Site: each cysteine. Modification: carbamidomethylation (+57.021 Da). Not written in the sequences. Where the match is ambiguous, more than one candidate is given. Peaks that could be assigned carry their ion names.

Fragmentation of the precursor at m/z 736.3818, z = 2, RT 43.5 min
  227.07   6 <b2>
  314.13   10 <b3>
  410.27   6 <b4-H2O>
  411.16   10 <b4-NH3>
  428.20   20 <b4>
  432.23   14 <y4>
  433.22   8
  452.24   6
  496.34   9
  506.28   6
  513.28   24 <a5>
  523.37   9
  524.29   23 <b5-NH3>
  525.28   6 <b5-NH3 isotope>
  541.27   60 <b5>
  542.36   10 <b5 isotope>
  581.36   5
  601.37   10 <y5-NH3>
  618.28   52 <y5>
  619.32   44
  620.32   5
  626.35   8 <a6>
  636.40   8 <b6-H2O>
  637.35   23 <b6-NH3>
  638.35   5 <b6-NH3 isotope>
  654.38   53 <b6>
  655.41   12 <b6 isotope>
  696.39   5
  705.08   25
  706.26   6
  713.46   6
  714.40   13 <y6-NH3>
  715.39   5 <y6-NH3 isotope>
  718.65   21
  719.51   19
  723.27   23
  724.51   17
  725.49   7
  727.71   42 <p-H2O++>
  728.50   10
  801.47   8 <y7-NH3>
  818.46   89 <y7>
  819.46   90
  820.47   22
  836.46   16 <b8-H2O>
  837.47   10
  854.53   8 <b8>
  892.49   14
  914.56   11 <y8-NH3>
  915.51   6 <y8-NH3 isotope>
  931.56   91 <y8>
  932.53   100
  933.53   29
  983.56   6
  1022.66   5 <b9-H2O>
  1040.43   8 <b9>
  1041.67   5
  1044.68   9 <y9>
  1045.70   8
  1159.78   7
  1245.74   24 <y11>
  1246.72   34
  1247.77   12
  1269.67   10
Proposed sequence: PESNIISIWNNGK (99%)
Modifications: none | Molecular formula: C65H102N18O21 | Monoisotopic mass: 1470.7467 Da | Precursor error: +1.6 ppm | Matched intensity: 55% | Bond coverage: 7 of 12 | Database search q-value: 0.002 | Protein: DNA topoisomerase 2-beta (TOP2B, Q02880) | Position in protein: 132-144 | Organism: Homo sapiens | Measured neutral mass: 1470.749 Da | Stretches of unproven order: P1-E2, S7-I8, N10-K13

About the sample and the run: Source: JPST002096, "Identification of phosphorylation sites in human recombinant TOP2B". The sample material stems from Homo sapiens. In vitro kinase assay, SDS-PAGE, TOP2B band excised; in-gel reduction (TCEP), alkylation (iodoacetamide), trypsin digestion; nano C18 LC, 60 min gradient; LTQ-Orbitrap Velos Pro, positive mode, top-10 data-dependent CID; Mascot phosphosite search. The sample: strain: HEK293 (protein source); material: recombinant deubiquitinated TOP2B protein, gel band; method: nano C18 LC-MS/MS, LTQ-Orbitrap Velos Pro, CID top-10. The peptides result from digestion with trypsin. Fragmentation technique: CID. Low-resolution MS/MS; allow 0.5 m/z on fragment masses.